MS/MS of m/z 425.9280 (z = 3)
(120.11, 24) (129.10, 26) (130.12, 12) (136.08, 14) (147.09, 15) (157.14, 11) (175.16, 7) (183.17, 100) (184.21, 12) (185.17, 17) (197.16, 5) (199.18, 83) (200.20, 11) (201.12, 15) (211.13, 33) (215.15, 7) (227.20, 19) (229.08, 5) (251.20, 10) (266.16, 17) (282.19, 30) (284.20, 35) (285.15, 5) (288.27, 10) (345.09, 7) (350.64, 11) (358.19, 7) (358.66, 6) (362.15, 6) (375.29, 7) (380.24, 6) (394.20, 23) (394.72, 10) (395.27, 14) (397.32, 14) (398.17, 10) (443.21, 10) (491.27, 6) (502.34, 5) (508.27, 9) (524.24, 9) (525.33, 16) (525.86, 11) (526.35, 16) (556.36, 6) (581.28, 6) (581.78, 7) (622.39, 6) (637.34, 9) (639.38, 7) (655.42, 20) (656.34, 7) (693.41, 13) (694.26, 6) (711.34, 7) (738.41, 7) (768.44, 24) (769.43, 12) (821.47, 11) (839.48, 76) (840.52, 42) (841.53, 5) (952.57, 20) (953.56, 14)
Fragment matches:
147.09 → y1
284.20 → y2
397.32 → y3
526.35 → y4
655.42 → y5
768.44 → y6
839.48 → y7
952.57 → y8
525.33 → y9²⁺
350.64 → y9³⁺
581.78 → y10²⁺
227.20 → b2
129.10 → y1-H2O
266.16 → y2-H2O
380.24 → y3-NH3
637.34 → y5-H2O
821.47 → y7-H2O
556.36 → b10-H2O²⁺
199.18 → a2
508.27 → y4-H2O or b5
656.34 → y5+i
769.43 → y6+i
840.52 → y7+i
953.56 → y8+i
Peptide: ILPIALEELHK - very high
PTMs: none
Bond coverage: 10 of 10
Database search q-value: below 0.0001
Precursor neutral mass: 1274.762 Da

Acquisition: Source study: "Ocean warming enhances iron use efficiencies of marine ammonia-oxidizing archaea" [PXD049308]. Sample organism: Nitrosopumilus maritimus SCM1. Experimental condition: strain: SCM1; material: whole cells; medium: trace metal clean medium with 1 mM ammonia. Cleavage enzyme: trypsin. Tandem mass spectra were obtained on Orbitrap Fusion. Expect fragment mass errors of up to 0.5 m/z.